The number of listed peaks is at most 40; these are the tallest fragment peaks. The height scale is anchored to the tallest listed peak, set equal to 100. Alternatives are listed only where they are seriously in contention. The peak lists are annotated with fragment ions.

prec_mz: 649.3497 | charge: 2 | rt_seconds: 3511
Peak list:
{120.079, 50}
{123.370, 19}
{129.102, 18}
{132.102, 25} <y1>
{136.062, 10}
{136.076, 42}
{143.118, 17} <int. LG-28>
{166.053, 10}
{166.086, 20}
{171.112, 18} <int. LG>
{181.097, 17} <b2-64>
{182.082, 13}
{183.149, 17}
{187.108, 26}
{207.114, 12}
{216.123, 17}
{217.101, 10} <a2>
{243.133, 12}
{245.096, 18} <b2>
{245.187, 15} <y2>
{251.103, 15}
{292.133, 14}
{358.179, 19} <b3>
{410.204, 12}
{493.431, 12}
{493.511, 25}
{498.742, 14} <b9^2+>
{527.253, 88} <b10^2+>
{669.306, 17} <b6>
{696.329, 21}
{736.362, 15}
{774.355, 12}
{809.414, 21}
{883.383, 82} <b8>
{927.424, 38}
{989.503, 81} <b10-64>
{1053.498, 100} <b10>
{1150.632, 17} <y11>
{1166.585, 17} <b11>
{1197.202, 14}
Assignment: M[Oxidation]PISSHVDLGLL
Conf.: confident
Chemical formula: C57H96N14O18S; Monoisotopic mass: 1296.6748 Da; From protein: ATPase family gene 2 protein homolog B (AFG2B, Q9BVQ7); Taxon: Homo sapiens; Measured neutral mass: 1296.685 Da; Order not fixed by the main ion series: S4-H6, V7-D8

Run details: Taxon: Homo sapiens. Sample conditions: strain: C1R.B*35:01; material: B-lymphoblastoid cells; genotype: transfected with HLA-B*35:01; treatment: uninfected; extract: HLA class I peptides immunopurified with W6/32 antibody; fraction: pool 4. Peptides analyzed as is, no protease digest. The measurements were made on Q Exactive.